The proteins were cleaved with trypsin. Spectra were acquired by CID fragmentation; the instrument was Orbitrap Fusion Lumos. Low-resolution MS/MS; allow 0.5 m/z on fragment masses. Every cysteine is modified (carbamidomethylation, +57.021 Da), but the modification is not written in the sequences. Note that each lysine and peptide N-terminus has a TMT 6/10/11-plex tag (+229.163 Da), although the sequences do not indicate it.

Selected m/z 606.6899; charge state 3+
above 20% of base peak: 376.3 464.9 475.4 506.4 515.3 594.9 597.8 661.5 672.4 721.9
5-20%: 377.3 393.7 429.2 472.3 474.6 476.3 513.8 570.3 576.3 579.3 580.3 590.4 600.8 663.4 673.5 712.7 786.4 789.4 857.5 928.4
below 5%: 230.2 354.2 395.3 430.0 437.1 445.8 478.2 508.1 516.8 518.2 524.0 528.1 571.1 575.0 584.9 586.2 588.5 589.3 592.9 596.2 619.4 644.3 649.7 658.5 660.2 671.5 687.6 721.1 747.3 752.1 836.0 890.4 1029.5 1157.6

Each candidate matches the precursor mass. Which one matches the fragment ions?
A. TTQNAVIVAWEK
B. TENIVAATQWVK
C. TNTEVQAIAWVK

B, peptide TENIVAATQWVK.

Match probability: 99%
Explained peaks: y1 at 376.3; y1 isotope at 377.3; b6++ at 429.2; b7++ at 464.9; y2 at 475.4; y2 isotope at 476.3; b8-H2O++ at 506.4; b8++ at 515.3; y7++ at 516.8; b9-H2O++ at 570.3; b9++ at 579.3; p-H2O+++ at 600.8; y3 at 661.5; b10-H2O++ at 663.4; b10++ at 672.4; b4 at 687.6; b11++ at 721.9; b5 at 786.4; y4 at 789.4; b6 at 857.5; y5 at 890.4; b7 at 928.4; b8 at 1029.5; b9 at 1157.6